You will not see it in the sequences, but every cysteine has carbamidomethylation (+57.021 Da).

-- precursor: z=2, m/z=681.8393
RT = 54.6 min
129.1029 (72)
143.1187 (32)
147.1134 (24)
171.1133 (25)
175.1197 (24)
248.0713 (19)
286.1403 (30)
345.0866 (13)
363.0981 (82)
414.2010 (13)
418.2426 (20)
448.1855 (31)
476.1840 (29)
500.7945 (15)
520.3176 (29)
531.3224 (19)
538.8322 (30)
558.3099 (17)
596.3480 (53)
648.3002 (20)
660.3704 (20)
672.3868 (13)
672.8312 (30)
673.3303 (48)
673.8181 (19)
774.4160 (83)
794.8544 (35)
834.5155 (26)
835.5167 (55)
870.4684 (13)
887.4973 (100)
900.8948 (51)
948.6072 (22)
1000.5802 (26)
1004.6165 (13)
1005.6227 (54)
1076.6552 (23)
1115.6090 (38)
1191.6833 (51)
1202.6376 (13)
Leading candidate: CSDILNEIKDR
Chance of being right: 0.99
Runners-up: none in contention
Chemical formula: C55H95N17O21S
Share of listed intensity explained: 48%
Backbone bonds with an ion: 9 of 10
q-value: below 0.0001
Annotation: y1 = 175.1197, b2 = 248.0713, b3-H2O = 345.0866, b3 = 363.0981, y3 = 418.2426, a4 = 448.1855, b4 = 476.1840, y8²⁺ = 500.7945, y4 = 531.3224, y9²⁺ = 558.3099, y5 = 660.3704, p-H2O²⁺ = 672.8312, p-NH3²⁺ = 673.3303, y6 = 774.4160, y7-NH3 = 870.4684, y7 = 887.4973, y8 = 1000.5802, y9 = 1115.6090, y10 = 1202.6376

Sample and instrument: Digestion enzyme: trypsin. Data were collected with HCD fragmentation on Orbitrap Fusion Lumos.